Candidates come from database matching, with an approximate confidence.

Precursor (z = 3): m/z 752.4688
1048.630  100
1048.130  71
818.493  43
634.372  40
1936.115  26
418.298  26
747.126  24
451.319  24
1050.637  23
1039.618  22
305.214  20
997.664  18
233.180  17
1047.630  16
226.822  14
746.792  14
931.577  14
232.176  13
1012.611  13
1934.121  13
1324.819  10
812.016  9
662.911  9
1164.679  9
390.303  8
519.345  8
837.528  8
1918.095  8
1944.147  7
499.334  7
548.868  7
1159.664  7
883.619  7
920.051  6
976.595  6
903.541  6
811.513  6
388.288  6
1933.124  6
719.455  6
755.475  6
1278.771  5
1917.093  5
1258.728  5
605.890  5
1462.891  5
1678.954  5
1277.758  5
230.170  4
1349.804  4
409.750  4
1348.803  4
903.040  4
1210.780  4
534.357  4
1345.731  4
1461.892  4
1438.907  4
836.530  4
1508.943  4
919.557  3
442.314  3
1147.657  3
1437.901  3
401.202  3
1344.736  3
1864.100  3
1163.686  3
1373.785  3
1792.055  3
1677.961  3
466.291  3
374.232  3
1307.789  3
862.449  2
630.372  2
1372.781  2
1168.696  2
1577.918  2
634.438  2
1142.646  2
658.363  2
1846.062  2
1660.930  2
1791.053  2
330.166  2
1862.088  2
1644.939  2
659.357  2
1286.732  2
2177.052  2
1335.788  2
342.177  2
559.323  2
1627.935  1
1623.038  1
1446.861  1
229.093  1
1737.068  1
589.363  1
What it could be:
#1 (tmtpro)-LTDLAINNVNK(tmtpro)K(tmtpro) (prob. 0.50)
#2 (tmtpro)-LTDLALNNVNK(tmtpro)K(tmtpro) (prob. 0.50)
The I/L forms fit the peaks equally well.
Measured neutral mass: 2254.385 Da
Peak annotations under the best match: {"cleaved tag": 305.214, "int(TDL)": 330.166, "int(INN)": 342.177, "a1": 390.303, "int(TDLA)": 401.202, "b1": 418.298, "y2++": 442.314, "y1": 451.319, "y3++": 499.334, "b2": 519.345, "y4++": 548.868, "y5++": 605.890, "b3": 634.372, "y6++": 662.911, "y7++": 719.455, "precursor-NH3+++": 746.792, "precursor-NH3+++ isotope": 747.126, "y9++": 811.513, "y9++ isotope": 812.016, "b5": 818.493, "y2": 883.619, "b11++": 903.040, "b11++ isotope": 903.541, "y11++": 919.557, "y11++ isotope": 920.051, "b6": 931.577, "y3": 997.664, "b8-NH3": 1142.646, "b8": 1159.664, "y5": 1210.780, "b9": 1258.728, "y6-NH3": 1307.789, "y6": 1324.819, "b10": 1372.781, "b10 isotope": 1373.785, "y7": 1437.901, "y7 isotope": 1438.907, "y8": 1508.943}

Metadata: The protease here was trypsin. Instrument | Orbitrap Fusion Lumos.